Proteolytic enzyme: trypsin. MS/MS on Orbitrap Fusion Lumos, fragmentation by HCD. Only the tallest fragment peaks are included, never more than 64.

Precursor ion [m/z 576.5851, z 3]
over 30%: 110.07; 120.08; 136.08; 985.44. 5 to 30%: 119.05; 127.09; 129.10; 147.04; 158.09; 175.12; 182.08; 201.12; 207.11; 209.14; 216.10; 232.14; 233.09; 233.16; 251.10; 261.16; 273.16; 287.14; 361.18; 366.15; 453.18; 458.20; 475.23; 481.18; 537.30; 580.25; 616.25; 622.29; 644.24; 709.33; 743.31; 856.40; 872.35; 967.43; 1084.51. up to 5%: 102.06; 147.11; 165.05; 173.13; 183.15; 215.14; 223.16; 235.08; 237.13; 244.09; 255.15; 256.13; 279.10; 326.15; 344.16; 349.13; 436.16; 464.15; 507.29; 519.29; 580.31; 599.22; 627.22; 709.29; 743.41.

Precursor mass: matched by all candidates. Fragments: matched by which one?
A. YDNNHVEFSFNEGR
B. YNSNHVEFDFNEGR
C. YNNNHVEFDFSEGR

Answer: A

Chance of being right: 99%
Ion assignments: imm. E = 102.06 | imm. H = 110.07 | imm. F = 120.08 | imm. Y = 136.08 | y1-NH3 = 158.09 | y1 = 175.12 | int. HV-CO = 209.14 | int. NE-CO = 216.10 | y2 = 232.14 | int. HV = 237.13 | int. NE = 244.09 | a2 = 251.10 | b2 = 279.10 | y3-NH3 = 344.16 | y3 = 361.18 | int. NNH = 366.15 | y4-NH3 = 458.20 | y4 = 475.23 | int. DNNH = 481.18 | a5 = 616.25 | y5 = 622.29 | b5-NH3 = 627.22 | b5 = 644.24 | y6 = 709.33 | b6 = 743.31 | y7 = 856.40 | b7 = 872.35 | y8-H2O = 967.43 | y8 = 985.44 | y9 = 1084.51